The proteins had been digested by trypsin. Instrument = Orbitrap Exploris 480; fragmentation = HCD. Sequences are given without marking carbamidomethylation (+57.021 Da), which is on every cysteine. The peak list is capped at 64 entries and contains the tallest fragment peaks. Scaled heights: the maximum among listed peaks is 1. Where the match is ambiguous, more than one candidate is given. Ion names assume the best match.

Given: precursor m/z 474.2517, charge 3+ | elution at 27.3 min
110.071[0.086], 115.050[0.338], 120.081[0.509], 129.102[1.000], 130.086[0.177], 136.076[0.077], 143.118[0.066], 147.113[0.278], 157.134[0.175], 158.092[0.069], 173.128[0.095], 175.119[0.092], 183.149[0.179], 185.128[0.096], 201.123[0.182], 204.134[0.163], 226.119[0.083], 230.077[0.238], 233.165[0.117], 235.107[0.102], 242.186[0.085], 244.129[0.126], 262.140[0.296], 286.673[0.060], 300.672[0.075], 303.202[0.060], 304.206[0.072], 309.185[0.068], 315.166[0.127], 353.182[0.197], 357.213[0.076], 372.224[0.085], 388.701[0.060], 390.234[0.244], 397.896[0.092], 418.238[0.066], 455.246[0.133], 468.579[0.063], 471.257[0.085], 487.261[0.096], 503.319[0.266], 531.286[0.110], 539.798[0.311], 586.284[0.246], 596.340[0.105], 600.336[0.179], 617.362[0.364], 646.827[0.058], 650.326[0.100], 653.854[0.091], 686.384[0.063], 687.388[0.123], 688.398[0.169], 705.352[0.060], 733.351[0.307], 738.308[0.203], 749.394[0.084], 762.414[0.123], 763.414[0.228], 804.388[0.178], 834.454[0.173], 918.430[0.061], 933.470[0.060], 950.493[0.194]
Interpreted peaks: 147.113 y1 +K; 262.140 y2 +D; 390.234 y3 +K; 503.319 y4 +L; 617.362 y5 +N; 309.185 y5^2; 688.398 y6 +A; 418.238 y7^2 +F; 950.493 y8 +D; 539.798 y9^2 +K; 596.340 y10^2 +I; 397.896 y10^3; 653.854 y11^2 +D; 455.246 y12^3 +G; 115.050 b2 +GG; 230.077 b3 +D; 471.257 b5 +IK; 586.284 b6 +D; 733.351 b7 +F; 804.388 b8 +A; 918.430 b9 +N; 129.102 y1-H2O; 130.086 y1-NH3; 244.129 y2-H2O; 372.224 y3-H2O; 600.336 y5-NH3; 300.672 y5-NH3^2; 933.470 y8-NH3; 531.286 y9-NH3^2; 705.352 a7; 468.579 precursor-NH3^3; 242.186 int. IK; 357.213 int. DIK; 120.081 Imm-F
Interpretation: GGDIKDFANLKDK - 0.99
Mods: none
Calculated mass: 1419.7358 Da
Error: -1.8 ppm
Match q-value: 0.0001
Order not shown by the fragments: none